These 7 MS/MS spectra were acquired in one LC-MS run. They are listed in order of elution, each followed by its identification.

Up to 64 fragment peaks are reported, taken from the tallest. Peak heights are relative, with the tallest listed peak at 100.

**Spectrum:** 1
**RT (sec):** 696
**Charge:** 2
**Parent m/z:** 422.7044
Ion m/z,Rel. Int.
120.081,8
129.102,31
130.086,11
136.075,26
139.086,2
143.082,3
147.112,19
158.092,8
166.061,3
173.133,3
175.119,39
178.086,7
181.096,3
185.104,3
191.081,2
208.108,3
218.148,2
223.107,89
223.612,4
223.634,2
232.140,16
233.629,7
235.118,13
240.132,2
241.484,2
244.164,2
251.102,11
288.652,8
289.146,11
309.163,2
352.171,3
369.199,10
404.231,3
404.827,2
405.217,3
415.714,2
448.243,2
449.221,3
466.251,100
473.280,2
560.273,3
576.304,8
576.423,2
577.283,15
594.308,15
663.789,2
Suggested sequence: SYQPHGR, 0.99
Mods: none
Precursor error: -5.3 ppm
Share of listed intensity explained: 71%
Cleavages seen: 5 of 6
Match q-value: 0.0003
Measured neutral mass: 843.394 Da
Ion assignments: y1 (175.119) | y2 (232.140) | y3 (369.199) | y4 (466.251) | y4 2+ (233.629) | y5 (594.308) | b2 (251.102) | y1-NH3 (158.092) | y3-NH3 (352.171) | y4-H2O (448.243) | y4-NH3 (449.221) | y5-NH3 (577.283) | y5-NH3 2+ (289.146) | a2 (223.107) | internal PH (235.118) | Imm-Y (136.075)

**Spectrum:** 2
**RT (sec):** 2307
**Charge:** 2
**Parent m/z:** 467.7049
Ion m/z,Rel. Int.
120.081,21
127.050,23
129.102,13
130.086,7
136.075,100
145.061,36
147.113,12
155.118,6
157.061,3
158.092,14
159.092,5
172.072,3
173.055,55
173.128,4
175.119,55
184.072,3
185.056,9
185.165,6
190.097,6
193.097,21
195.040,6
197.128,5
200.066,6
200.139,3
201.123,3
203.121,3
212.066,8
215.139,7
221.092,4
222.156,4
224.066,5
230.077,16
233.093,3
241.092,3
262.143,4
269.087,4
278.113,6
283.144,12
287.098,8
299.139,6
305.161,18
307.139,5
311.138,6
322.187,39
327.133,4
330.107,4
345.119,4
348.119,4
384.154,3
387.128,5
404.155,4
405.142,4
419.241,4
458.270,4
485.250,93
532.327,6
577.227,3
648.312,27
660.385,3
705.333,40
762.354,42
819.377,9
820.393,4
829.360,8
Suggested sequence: DGGGYYFR, 0.99
Mods: none
Precursor error: -3.0 ppm
Share of listed intensity explained: 75%
Cleavages seen: 7 of 7
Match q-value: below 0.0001
Measured neutral mass: 933.395 Da
Ion assignments: y1 (175.119) | y2 (322.187) | y3 (485.250) | y4 (648.312) | y5 (705.333) | y6 (762.354) | y7 (819.377) | b2 (173.055) | b3 (230.077) | b4 (287.098) | y1-NH3 (158.092) | y2-NH3 (305.161) | b3-H2O (212.066) | b4-H2O (269.087) | a2 (145.061) | internal GGG (172.072) | internal GY-CO (193.097) | internal GY (221.092) | internal GGY (278.113) | internal YF-CO (283.144) | internal YY-CO (299.139) | internal YF (311.138) | internal YY (327.133) | internal GYY (384.154) | Imm-F (120.081) | Imm-Y (136.075)

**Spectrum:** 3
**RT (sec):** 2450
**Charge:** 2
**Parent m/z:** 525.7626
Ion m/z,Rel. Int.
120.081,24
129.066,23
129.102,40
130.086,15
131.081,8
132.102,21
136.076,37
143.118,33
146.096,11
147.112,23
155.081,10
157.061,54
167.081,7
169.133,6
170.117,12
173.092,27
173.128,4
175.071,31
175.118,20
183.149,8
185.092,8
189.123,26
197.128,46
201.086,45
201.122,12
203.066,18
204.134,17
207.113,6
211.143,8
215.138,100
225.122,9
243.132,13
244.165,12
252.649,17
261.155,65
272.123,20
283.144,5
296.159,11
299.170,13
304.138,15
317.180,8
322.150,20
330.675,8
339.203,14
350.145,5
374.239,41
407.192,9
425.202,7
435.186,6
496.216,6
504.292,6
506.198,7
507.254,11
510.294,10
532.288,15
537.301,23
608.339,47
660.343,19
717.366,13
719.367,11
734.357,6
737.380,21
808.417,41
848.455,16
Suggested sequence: SDPSHPLQGI, 0.90
Mods: none
Precursor error: -3.4 ppm
Share of listed intensity explained: 14%
Cleavages seen: 4 of 9
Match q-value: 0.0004
Measured neutral mass: 1049.511 Da
Ion assignments: y1 (132.102) | y2 (189.123) | y3 (317.180) | y8 (848.455) | b2 (203.066) | b7 (734.357) | y3-H2O (299.170) | y5-NH3 (510.294) | b5-H2O (506.198) | a2 (175.071) | a3 (272.123)
Probably co-isolated: EIAEAYLGGK (2+, m/z 525.78): y1 (147.112) | y2 (204.134) | b2 (243.132) | y3 (261.155) | y4 (374.239) | y5 (537.301) | y6 (608.339) | y7 (737.380) | y8 (808.417)

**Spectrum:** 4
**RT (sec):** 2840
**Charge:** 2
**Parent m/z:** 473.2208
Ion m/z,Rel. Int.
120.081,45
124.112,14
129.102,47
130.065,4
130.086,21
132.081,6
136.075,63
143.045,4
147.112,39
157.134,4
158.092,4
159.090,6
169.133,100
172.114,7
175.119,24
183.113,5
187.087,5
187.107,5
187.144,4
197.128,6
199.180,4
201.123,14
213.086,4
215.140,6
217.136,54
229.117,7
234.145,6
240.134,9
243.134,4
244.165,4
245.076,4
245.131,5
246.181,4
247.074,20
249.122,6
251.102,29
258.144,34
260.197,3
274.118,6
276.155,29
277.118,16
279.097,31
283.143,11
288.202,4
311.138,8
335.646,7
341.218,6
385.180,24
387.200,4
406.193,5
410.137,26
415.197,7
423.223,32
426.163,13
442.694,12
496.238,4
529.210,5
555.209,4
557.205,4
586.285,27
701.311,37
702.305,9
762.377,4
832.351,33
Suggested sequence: IMDYFEK, 0.99
Mods: none
Precursor error: -4.6 ppm
Share of listed intensity explained: 64%
Cleavages seen: 6 of 6
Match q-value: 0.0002
Measured neutral mass: 944.427 Da
Ion assignments: y1 (147.112) | y2 (276.155) | y3 (423.223) | y4 (586.285) | y5 (701.311) | y6 (832.351) | b2 (245.131) | y1-H2O (129.102) | y1-NH3 (130.086) | y2-H2O (258.144) | y3-NH3 (406.193) | a2 (217.136) | internal MD (247.074) | internal FE-CO (249.122) | internal DY-CO (251.102) | internal FE (277.118) | internal DY (279.097) | internal YF-CO (283.143) | internal YF (311.138) | internal MDY (410.137) | internal DYF (426.163) | internal DYFE (555.209) | internal MDYF (557.205) | Imm-F (120.081) | Imm-Y (136.075)

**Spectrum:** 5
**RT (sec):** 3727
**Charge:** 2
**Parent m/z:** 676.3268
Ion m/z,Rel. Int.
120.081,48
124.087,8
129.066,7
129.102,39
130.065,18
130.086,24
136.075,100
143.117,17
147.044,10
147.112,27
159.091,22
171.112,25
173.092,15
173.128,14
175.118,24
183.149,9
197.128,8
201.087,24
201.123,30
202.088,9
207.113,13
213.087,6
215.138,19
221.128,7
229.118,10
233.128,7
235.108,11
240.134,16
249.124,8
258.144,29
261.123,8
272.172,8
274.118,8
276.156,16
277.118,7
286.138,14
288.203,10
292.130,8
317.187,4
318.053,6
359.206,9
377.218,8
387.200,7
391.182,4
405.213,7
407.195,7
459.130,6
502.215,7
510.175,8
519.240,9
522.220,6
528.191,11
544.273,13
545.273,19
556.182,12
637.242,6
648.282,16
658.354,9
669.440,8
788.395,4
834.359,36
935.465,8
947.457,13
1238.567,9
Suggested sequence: IGSFIWEQDEK, 0.99
Mods: none
Precursor error: -4.8 ppm
Share of listed intensity explained: 41%
Cleavages seen: 10 of 10
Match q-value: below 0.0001
Measured neutral mass: 1350.639 Da
Ion assignments: y1 (147.112) | y2 (276.156) | y3 (391.182) | y4 (519.240) | y5 (648.282) | y6 (834.359) | y10 (1238.567) | b2 (171.112) | b3 (258.144) | b4 (405.213) | y1-H2O (129.102) | y1-NH3 (130.086) | y4-NH3 (502.215) | b3-H2O (240.134) | b4-H2O (387.200) | a2 (143.117) | a4 (377.218) | internal GSF-H2O (274.118) | internal GSF (292.130) | Imm-F (120.081) | Imm-W (159.091)

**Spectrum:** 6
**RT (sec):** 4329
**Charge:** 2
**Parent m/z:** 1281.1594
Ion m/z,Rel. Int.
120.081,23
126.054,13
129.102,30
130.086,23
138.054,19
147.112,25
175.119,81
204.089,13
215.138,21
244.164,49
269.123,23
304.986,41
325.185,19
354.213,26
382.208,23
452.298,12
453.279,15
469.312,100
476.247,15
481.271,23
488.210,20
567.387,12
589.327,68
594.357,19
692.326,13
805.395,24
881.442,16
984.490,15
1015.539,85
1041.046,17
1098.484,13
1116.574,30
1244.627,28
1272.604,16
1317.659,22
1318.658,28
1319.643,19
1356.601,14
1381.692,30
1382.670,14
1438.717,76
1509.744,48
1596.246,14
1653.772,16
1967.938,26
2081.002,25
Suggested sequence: GPNIVLSEELAGHQTPITDIATER, 0.99
Mods: none
Precursor error: -3.5 ppm
Share of listed intensity explained: 60%
Cleavages seen: 14 of 23
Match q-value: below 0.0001
Measured neutral mass: 2560.304 Da
Ion assignments: y1 (175.119) | y4 (476.247) | y5 (589.327) | y7 (805.395) | y9 (1015.539) | y10 (1116.574) | y11 (1244.627) | y12 (1381.692) | y13 (1438.717) | y14 (1509.744) | y18 (1967.938) | y18 2+ (984.490) | y19 (2081.002) | y19 2+ (1041.046) | b3 (269.123) | b4 (382.208) | b5 (481.271) | b6 (594.357) | b13 (1317.659) | a4 (354.213) | a5 (453.279) | internal IT (215.138) | internal PNI (325.185) | b13 iso1 (1318.658)

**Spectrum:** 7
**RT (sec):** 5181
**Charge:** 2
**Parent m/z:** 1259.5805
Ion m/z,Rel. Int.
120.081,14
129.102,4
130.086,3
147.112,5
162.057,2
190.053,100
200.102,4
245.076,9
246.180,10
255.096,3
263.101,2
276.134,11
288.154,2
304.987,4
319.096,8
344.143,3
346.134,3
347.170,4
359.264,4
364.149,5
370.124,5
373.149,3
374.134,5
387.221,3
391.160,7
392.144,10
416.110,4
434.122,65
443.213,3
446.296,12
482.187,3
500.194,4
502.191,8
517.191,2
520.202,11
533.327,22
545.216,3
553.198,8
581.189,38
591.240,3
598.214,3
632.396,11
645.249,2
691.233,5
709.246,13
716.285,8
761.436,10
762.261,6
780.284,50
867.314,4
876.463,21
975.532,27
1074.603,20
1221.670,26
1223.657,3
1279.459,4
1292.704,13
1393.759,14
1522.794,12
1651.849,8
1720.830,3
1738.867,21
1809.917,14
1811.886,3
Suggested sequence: [Acetyl]-M[Oxidation]EDFQASEETAFVVDEVSSIVK, 0.99
Mods: acetylation on the N-terminus and oxidation on M1
Precursor error: -0.2 ppm
Share of listed intensity explained: 92%
Cleavages seen: 21 of 21
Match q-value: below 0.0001
Measured neutral mass: 2517.146 Da
Ion assignments: y1 (147.112) | y2 (246.180) | y3 (359.264) | y4 (446.296) | y5 (533.327) | y6 (632.396) | y7 (761.436) | y8 (876.463) | y9 (975.532) | y10 (1074.603) | y11 (1221.670) | y12 (1292.704) | y13 (1393.759) | y14 (1522.794) | y15 (1651.849) | y16 (1738.867) | y17 (1809.917) | b1 (190.053) | b2 (319.096) | b3 (434.122) | b4 (581.189) | b5 (709.246) | b6 (780.284) | b7 (867.314) | y1-H2O (129.102) | y1-NH3 (130.086) | b2-CH4SO (255.096) | b3-CH4SO (370.124) | b3-H2O (416.110) | b4-CH4SO (517.191) | b5-CH4SO (645.249) | b5-H2O (691.233) | b6-CH4SO (716.285) | a1 (162.057) | a4 (553.198) | internal QA (200.102) | internal ED (245.076) | internal DF (263.101) | internal FQ (276.134) | internal SSI (288.154) | internal VDE (344.143) | internal FQA (347.170) | internal EDF-H2O (374.134) | internal VSSI (387.221) | internal DFQ (391.160) | internal EDF (392.144) | internal VVDE (443.213) | internal EDFQ (520.202) | Imm-F (120.081)

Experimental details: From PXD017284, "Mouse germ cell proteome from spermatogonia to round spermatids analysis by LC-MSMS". The sample was sourced from Mus musculus. Sample details: material: male germ cells; time: round spermatids; fraction: fraction 1. Peptides were produced with trypsin as the protease. Fragmentation: HCD; instrument: Q Exactive HF.